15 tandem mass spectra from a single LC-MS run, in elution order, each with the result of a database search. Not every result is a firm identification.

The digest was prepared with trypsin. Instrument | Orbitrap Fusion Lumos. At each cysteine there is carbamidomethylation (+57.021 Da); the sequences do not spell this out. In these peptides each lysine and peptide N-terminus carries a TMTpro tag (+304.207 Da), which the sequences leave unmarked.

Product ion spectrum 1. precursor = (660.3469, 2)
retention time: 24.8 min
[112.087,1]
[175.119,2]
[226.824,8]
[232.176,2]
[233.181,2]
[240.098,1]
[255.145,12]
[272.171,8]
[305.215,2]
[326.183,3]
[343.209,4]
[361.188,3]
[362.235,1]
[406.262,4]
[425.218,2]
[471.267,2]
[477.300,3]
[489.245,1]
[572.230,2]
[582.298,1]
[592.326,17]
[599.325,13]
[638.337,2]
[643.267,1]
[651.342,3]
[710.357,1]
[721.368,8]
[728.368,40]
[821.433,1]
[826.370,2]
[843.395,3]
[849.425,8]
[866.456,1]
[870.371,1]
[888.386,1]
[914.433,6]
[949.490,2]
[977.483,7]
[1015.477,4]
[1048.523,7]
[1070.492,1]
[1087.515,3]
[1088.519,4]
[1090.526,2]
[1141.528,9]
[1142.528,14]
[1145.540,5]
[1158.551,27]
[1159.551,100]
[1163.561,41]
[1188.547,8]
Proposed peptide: TADEQQAPR
Estimated confidence: 99%
Interpreted peaks: 112.087 (imm R-NH3); 175.119 (y(1)); 255.145 (y(2)-NH3); 272.171 (y(2)); 305.215 (intact tag); 326.183 (y(3)-NH3); 343.209 (y(3)); 406.262 (b(1)); 471.267 (y(4)); 477.300 (b(2)); 582.298 (y(5)-NH3); 592.326 (b(3)); 599.325 (y(5)); 651.342 (p-H2O 2+); 710.357 (y(6)-H2O); 721.368 (b(4)); 728.368 (y(6)); 821.433 (a(5)); 826.370 (y(7)-NH3); 843.395 (y(7)); 849.425 (b(5)); 914.433 (y(8)); 949.490 (a(6)); 977.483 (b(6)); 1048.523 (b(7))

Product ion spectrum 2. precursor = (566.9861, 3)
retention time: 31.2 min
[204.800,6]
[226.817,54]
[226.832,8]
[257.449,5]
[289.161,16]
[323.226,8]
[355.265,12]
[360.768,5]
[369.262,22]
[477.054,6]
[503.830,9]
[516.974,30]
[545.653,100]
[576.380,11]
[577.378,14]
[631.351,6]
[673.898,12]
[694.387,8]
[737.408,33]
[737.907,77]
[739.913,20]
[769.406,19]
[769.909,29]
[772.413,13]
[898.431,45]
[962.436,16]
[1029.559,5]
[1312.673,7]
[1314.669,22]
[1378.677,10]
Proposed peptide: KPATAGM[Oxidation]ENR
Estimated confidence: 90%
Interpreted peaks: 289.161 (y(2)); 369.262 (b(1) 2+); 503.830 (b(4) 2+); 545.653 (p-CH4SO 3+); 962.436 (y(9))

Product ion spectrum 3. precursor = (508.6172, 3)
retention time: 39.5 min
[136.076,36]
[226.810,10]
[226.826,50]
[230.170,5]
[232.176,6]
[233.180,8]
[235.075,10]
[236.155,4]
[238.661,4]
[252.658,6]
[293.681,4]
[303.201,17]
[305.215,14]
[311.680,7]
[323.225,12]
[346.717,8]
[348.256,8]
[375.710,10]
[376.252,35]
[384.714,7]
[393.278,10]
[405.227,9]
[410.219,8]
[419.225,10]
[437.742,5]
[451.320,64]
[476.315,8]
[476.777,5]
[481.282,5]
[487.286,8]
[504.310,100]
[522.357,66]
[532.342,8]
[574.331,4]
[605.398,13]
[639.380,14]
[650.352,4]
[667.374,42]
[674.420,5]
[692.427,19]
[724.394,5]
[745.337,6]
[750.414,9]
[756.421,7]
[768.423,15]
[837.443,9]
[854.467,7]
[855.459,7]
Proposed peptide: AQYTSM[Oxidation]AK
Estimated confidence: 99%
Interpreted peaks: 136.076 (imm Y); 235.075 (int. SM[Oxidation]); 305.215 (intact tag); 348.256 (a(1)); 376.252 (b(1)); 451.320 (y(1)); 476.315 (a(2)); 487.286 (b(2)-NH3); 504.310 (b(2)); 522.357 (y(2)); 605.398 (y(3)-CH4SO); 639.380 (a(3)); 650.352 (b(3)-NH3); 667.374 (b(3)); 692.427 (y(4)-CH4SO); 750.414 (b(4)-H2O); 756.421 (y(4)); 768.423 (b(4)); 837.443 (b(5)-H2O); 855.459 (b(5))

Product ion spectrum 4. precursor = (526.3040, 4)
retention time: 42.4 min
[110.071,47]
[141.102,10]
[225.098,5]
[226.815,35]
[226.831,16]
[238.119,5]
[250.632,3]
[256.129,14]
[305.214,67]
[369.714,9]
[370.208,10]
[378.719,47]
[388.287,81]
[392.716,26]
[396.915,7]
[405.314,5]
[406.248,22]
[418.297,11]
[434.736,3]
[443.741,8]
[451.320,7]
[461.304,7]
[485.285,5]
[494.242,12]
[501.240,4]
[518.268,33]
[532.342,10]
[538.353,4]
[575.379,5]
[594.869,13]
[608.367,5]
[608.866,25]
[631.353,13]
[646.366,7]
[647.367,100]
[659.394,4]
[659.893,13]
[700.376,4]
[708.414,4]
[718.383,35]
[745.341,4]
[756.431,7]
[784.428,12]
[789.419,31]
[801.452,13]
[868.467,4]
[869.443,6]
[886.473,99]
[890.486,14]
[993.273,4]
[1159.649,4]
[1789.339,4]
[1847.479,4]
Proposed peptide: LNDHKPASIGQASR
Estimated confidence: 99%
Interpreted peaks: 110.071 (imm H); 238.119 (int. PAS-H2O); 250.632 (y(5)-H2O 2+); 256.129 (int. PAS); 305.214 (intact tag); 370.208 (int. IGQA); 392.716 (b(4) 2+); 406.248 (b(5) 3+); 418.297 (b(1)); 434.736 (y(9)-H2O 2+); 443.741 (y(9) 2+); 501.240 (y(5)-NH3); 518.268 (y(5)); 532.342 (b(2)); 608.866 (b(5) 2+); 631.353 (y(6)); 647.367 (b(3)); 659.893 (y(10) 2+); 700.376 (y(7)-H2O); 718.383 (y(7)); 756.431 (a(4)); 784.428 (b(4)); 789.419 (y(8)); 868.467 (y(9)-H2O); 869.443 (y(9)-NH3); 886.473 (y(9))

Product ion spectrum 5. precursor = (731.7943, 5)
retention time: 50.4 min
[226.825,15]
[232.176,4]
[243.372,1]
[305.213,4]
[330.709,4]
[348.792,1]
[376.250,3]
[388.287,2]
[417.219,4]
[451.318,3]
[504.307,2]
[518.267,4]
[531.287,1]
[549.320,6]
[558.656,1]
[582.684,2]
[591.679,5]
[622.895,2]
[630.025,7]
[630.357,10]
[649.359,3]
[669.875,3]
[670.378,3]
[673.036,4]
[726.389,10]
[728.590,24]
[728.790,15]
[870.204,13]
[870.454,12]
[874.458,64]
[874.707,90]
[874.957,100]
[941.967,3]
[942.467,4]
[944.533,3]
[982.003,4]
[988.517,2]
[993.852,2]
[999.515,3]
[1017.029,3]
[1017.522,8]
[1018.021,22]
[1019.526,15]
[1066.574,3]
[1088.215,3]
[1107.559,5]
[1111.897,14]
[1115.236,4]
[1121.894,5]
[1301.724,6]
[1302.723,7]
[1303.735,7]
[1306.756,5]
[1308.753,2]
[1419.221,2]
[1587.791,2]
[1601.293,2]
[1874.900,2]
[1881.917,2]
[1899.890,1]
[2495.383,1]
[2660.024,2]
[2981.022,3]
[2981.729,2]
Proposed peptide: AQRPAKYSYVDENGETKTWTGQGR
Estimated confidence: 90%
Interpreted peaks: 305.213 (intact tag); 330.709 (b(3) 2+); 376.250 (b(1)); 417.219 (y(4)); 504.307 (b(2)); 518.267 (y(5)); 558.656 (b(9) 3+); 591.679 (b(10) 3+); 630.025 (b(11) 3+); 630.357 (b(11) 3+ isotope); 669.875 (y(9) 2+); 670.378 (y(9) 2+ isotope); 673.036 (b(12) 3+); 941.967 (y(14) 2+); 942.467 (y(14) 2+ isotope); 944.533 (b(11) 2+)

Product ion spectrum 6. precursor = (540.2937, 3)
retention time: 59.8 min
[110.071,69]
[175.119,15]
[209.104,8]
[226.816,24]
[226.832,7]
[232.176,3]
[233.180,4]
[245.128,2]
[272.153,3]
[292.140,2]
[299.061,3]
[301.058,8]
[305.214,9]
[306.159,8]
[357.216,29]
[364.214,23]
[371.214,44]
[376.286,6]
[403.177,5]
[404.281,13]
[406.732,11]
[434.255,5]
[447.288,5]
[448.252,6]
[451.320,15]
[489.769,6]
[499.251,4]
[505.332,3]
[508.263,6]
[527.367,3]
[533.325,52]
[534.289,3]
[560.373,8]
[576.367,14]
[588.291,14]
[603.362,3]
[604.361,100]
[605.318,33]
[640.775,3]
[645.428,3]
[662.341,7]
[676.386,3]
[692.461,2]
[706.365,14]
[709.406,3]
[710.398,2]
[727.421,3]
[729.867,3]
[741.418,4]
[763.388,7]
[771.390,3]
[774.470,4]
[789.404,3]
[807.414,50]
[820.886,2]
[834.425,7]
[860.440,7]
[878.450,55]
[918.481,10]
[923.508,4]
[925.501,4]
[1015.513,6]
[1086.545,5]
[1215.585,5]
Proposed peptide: VEAHATTPFWR
Estimated confidence: 99%
Interpreted peaks: 110.071 (imm H); 175.119 (y(1)); 209.104 (int. AH); 245.128 (int. PF); 305.214 (intact tag); 371.214 (b(4) 2+); 376.286 (a(1)); 404.281 (b(1)); 406.732 (b(5) 2+); 448.252 (b(6)-H2O 2+); 499.251 (y(8)-H2O 2+); 505.332 (a(2)); 508.263 (y(3)); 533.325 (b(2)); 534.289 (p-H2O 3+); 576.367 (a(3)); 588.291 (y(4)-NH3); 604.361 (b(3)); 605.318 (y(4)); 706.365 (y(5)); 741.418 (b(4)); 789.404 (y(6)-H2O); 807.414 (y(6)); 860.440 (y(7)-H2O); 878.450 (y(7)); 1015.513 (y(8)); 1086.545 (y(9)); 1215.585 (y(10))

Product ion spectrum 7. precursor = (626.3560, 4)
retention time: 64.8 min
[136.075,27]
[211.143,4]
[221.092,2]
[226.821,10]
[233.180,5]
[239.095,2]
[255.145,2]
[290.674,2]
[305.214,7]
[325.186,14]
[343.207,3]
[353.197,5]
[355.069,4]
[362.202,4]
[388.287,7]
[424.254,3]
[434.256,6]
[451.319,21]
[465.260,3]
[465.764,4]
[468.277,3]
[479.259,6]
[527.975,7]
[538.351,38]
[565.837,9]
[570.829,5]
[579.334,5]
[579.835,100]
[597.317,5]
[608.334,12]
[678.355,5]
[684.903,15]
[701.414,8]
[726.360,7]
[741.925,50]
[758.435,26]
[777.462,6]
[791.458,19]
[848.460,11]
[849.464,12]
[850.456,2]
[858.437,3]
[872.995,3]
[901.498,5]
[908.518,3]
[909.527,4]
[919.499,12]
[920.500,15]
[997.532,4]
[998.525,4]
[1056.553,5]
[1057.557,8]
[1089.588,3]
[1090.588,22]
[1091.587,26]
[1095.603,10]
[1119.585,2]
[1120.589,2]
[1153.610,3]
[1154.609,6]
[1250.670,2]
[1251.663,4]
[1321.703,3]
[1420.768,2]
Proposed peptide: EYEKPLNVYGYSK
Estimated confidence: 99%
Interpreted peaks: 136.075 (imm Y); 211.143 (int. PL); 221.092 (int. YG); 305.214 (intact tag); 325.186 (int. PLN); 424.254 (int. PLNV); 434.256 (b(1)); 451.319 (y(1)); 538.351 (y(2)); 570.829 (b(4)-H2O 2+); 579.835 (b(4) 2+); 597.317 (b(2)); 684.903 (b(6) 2+); 701.414 (y(3)); 726.360 (b(3)); 741.925 (b(7) 2+); 758.435 (y(4)); 791.458 (b(8) 2+); 872.995 (b(9) 2+); 901.498 (b(10) 2+)
Probably co-isolated: YGTPPHAGLAFGLDR (3+, m/z 626.01): 678.355 (y(6)); 848.460 (y(8)); 919.499 (y(9)); 1056.553 (y(10)); 1153.610 (y(11))

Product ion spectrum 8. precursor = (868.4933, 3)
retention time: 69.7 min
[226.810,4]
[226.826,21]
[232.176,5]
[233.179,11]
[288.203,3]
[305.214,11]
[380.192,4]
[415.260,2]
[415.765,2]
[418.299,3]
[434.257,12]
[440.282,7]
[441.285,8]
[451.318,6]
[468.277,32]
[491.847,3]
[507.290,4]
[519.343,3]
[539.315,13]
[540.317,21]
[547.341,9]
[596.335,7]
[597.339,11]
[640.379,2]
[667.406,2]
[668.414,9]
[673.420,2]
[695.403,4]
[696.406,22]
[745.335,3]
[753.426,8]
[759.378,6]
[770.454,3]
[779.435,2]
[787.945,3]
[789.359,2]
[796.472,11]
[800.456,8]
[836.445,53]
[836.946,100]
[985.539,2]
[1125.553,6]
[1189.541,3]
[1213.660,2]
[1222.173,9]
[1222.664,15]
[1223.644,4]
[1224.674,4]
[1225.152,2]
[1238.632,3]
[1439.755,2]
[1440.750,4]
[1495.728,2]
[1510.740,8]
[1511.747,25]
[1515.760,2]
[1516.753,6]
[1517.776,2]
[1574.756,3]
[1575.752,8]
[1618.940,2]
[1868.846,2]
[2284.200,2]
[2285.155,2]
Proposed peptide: AMHDIIASDTFDKVK
Estimated confidence: 90%
Interpreted peaks: 305.214 (intact tag); 380.192 (b(4) 2+); 451.318 (y(1)); 491.847 (y(3) 2+); 507.290 (b(2)); 673.420 (y(6) 2+); 759.378 (b(4)); 985.539 (b(6)); 1618.940 (y(9))

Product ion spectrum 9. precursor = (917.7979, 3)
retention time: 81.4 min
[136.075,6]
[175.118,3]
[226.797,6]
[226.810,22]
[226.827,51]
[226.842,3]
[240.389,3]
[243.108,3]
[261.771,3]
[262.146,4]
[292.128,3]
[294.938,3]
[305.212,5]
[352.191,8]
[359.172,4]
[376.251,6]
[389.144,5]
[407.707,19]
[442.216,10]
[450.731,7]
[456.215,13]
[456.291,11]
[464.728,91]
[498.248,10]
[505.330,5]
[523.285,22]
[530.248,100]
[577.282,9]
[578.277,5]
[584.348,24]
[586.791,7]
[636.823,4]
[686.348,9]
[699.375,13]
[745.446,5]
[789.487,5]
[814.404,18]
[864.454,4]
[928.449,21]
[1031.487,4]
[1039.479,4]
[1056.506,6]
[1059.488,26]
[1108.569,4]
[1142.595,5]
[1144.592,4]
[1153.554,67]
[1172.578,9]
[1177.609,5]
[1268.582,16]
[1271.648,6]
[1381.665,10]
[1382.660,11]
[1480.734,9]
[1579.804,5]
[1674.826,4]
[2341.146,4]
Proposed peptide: AM[Oxidation]YQNMLVVIDPNQDDQPALR
Estimated confidence: 99%
Interpreted peaks: 136.075 (imm Y); 175.118 (y(1)); 243.108 (int. QN); 292.128 (int. YQ); 305.212 (intact tag); 359.172 (int. NML); 376.251 (b(1)); 407.707 (y(7) 2+); 456.291 (y(4)); 523.285 (b(2)); 577.282 (y(10) 2+); 584.348 (y(5)); 686.348 (b(3)); 699.375 (y(6)); 814.404 (b(4)); 864.454 (b(5)-CH4SO); 928.449 (b(5)); 1031.487 (a(6)); 1039.479 (y(9)-NH3); 1056.506 (y(9)); 1059.488 (b(6)); 1108.569 (b(7)-CH4SO); 1153.554 (y(10)); 1172.578 (b(7)); 1268.582 (y(11)); 1271.648 (b(8)); 1381.665 (y(12)); 1382.660 (y(12) isotope); 1480.734 (y(13)); 1579.804 (y(14))

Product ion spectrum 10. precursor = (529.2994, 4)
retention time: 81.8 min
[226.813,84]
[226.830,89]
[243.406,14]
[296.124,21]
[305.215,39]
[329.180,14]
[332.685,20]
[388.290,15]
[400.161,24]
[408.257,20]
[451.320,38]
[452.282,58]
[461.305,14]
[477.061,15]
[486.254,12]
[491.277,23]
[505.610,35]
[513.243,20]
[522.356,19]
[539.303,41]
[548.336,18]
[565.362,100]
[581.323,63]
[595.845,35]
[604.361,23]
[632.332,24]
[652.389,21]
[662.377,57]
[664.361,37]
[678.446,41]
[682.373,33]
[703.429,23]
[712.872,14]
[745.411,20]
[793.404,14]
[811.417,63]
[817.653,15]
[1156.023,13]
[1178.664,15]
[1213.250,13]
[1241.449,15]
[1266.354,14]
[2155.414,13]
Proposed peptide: FETEIIFDHINK
Estimated confidence: 99%
Interpreted peaks: 305.215 (intact tag); 400.161 (int. FDH); 408.257 (y(4) 2+); 451.320 (y(1)); 452.282 (b(1)); 513.243 (int. IFDH); 539.303 (y(6) 2+); 548.336 (y(2)-NH3); 565.362 (y(2)); 581.323 (b(2)); 595.845 (y(7) 2+); 652.389 (y(8) 2+); 664.361 (b(3)-H2O); 678.446 (y(3)); 682.373 (b(3)); 793.404 (b(4)-H2O); 811.417 (b(4))

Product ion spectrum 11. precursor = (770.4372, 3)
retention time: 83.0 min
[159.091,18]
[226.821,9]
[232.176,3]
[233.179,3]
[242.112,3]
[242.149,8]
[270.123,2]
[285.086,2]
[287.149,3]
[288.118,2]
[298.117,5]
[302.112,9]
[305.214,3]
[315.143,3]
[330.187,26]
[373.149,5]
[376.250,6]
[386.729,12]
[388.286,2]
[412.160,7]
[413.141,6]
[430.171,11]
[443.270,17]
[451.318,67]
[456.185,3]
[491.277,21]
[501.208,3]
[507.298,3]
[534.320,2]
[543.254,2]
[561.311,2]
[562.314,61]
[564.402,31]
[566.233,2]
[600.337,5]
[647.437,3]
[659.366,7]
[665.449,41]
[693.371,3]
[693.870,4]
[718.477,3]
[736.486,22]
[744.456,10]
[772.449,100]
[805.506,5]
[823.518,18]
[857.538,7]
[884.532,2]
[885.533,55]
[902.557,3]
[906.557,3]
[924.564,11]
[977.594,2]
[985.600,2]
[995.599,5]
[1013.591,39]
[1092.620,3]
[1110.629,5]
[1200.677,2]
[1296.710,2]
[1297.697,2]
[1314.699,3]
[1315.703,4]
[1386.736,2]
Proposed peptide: ADAPLIQWDATSATLK
Estimated confidence: 99%
Interpreted peaks: 159.091 (imm W); 242.149 (int. IQ); 287.149 (int. QW-CO); 288.118 (int. DAT); 302.112 (int. WD); 305.214 (intact tag); 315.143 (int. QW); 373.149 (int. WDA); 376.250 (b(1)); 430.171 (int. QWD); 451.318 (y(1)); 491.277 (b(2)); 501.208 (int. QWDA); 534.320 (a(3)); 543.254 (int. IQWD); 562.314 (b(3)); 564.402 (y(2)); 647.437 (y(3)-H2O); 659.366 (b(4)); 665.449 (y(3)); 718.477 (y(4)-H2O); 736.486 (y(4)); 744.456 (a(5)); 772.449 (b(5)); 805.506 (y(5)-H2O); 823.518 (y(5)); 857.538 (a(6)); 885.533 (b(6)); 906.557 (y(6)-H2O); 924.564 (y(6)); 977.594 (y(7)-H2O); 985.600 (a(7)); 995.599 (y(7)); 1013.591 (b(7)); 1092.620 (y(8)-H2O); 1110.629 (y(8)); 1296.710 (y(9)); 1314.699 (b(9)); 1315.703 (b(9) isotope)

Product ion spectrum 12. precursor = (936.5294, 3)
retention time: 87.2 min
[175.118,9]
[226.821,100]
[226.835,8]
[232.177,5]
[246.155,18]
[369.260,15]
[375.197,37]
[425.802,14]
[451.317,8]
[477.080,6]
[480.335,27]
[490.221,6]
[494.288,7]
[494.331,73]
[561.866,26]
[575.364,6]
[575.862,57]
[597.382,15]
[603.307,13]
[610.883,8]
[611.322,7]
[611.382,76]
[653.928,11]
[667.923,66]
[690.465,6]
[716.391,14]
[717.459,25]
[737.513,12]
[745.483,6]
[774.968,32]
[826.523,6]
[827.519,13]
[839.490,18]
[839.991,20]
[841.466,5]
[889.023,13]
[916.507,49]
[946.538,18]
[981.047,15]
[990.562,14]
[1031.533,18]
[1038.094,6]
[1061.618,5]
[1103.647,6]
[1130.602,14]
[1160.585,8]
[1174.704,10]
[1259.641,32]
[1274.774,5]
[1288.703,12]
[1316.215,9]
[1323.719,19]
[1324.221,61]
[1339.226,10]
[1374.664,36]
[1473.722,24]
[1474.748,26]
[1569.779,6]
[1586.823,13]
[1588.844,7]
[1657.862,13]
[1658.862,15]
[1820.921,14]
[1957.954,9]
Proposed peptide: KLHYALVDEVDSILIDEAR
Estimated confidence: 99%
Interpreted peaks: 175.118 (y(1)); 246.155 (y(2)); 369.260 (b(1) 2+); 375.197 (y(3)); 425.802 (b(2) 2+); 490.221 (y(4)); 494.331 (b(3) 2+); 575.862 (b(4) 2+); 603.307 (y(5)); 611.382 (b(5) 2+); 667.923 (b(6) 2+); 716.391 (y(6)); 717.459 (b(7) 2+); 737.513 (b(1)); 774.968 (b(8) 2+); 839.490 (b(9) 2+); 839.991 (b(9) 2+ isotope); 889.023 (b(10) 2+); 916.507 (y(8)); 946.538 (b(11) 2+); 981.047 (b(12)-H2O 2+); 1031.533 (y(9)); 1130.602 (y(10)); 1259.641 (y(11)); 1374.664 (y(12)); 1569.779 (y(14)-NH3); 1586.823 (y(14)); 1657.862 (y(15)); 1658.862 (y(15) isotope); 1820.921 (y(16))

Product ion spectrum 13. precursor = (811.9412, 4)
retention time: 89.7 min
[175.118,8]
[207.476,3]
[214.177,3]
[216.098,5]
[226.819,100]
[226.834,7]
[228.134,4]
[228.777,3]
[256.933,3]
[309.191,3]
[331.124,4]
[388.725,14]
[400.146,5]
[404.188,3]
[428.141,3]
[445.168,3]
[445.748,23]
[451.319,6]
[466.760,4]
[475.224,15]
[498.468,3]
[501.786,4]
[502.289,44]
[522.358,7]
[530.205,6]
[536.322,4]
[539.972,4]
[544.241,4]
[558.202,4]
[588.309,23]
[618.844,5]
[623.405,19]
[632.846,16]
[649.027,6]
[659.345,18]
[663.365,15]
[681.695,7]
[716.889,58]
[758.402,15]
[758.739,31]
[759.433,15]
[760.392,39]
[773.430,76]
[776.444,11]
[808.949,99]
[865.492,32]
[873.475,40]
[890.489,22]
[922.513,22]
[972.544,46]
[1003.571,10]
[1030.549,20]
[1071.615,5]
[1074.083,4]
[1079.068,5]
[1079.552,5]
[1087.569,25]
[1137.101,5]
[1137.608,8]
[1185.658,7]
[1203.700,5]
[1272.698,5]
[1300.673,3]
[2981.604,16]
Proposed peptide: FETERPSLPAIALNTDNVVLTAIANDR
Estimated confidence: 99%
Interpreted peaks: 175.118 (y(1)); 216.098 (int. NT); 228.134 (int. LN); 331.124 (int. NTD); 404.188 (y(3)); 445.168 (int. NTDN); 475.224 (y(4)); 588.309 (y(5)); 632.846 (b(8) 2+); 659.345 (y(6)); 716.889 (b(10) 2+); 760.392 (y(7)); 773.430 (b(11) 2+); 808.949 (b(12) 2+); 865.492 (b(13) 2+); 873.475 (y(8)); 922.513 (b(14) 2+); 972.544 (y(9)); 1030.549 (b(16) 2+); 1071.615 (y(10)); 1087.569 (b(17) 2+); 1137.101 (b(18) 2+); 1137.608 (b(18) 2+ isotope); 1185.658 (y(11)); 1300.673 (y(12))

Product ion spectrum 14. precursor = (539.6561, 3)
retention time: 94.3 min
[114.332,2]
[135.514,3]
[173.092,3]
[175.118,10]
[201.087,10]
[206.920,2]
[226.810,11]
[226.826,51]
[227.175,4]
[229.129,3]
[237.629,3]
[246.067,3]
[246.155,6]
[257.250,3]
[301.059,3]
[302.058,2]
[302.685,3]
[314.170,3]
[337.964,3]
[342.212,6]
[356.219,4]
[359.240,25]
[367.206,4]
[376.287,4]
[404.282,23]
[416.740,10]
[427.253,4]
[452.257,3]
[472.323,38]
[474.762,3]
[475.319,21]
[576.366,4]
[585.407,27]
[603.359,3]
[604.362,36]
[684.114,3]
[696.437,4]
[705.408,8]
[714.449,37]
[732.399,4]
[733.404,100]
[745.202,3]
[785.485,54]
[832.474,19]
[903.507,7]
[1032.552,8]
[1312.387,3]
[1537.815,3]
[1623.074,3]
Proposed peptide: VAEEVAELLLAR
Estimated confidence: 99%
Interpreted peaks: 173.092 (int. AE-CO); 175.118 (y(1)); 201.087 (int. AE); 227.175 (int. LL); 229.129 (y(2)-NH3); 246.155 (y(2)); 314.170 (int. AEL); 342.212 (y(3)-NH3); 356.219 (int. ELL); 359.240 (y(3)); 376.287 (a(1)); 404.282 (b(1)); 427.253 (int. AELL); 472.323 (y(4)); 475.319 (b(2)); 576.366 (a(3)); 585.407 (y(5)); 604.362 (b(3)); 696.437 (y(6)-H2O); 705.408 (a(4)); 714.449 (y(6)); 733.404 (b(4)); 785.485 (y(7)); 832.474 (b(5)); 903.507 (b(6)); 1032.552 (b(7))

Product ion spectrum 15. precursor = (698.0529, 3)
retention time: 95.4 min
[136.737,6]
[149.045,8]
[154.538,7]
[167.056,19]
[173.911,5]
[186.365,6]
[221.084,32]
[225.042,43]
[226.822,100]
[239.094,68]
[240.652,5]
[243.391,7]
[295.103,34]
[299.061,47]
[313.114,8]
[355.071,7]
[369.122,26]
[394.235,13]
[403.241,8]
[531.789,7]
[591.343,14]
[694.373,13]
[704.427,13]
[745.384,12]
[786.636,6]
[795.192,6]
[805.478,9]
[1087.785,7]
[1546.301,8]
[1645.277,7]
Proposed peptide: QASITQELTEIVSGAAAV
Estimated confidence: 60%
Other candidates: none of these - 40%
Interpreted peaks: 591.343 (b(3)); 704.427 (b(4)); 805.478 (b(5))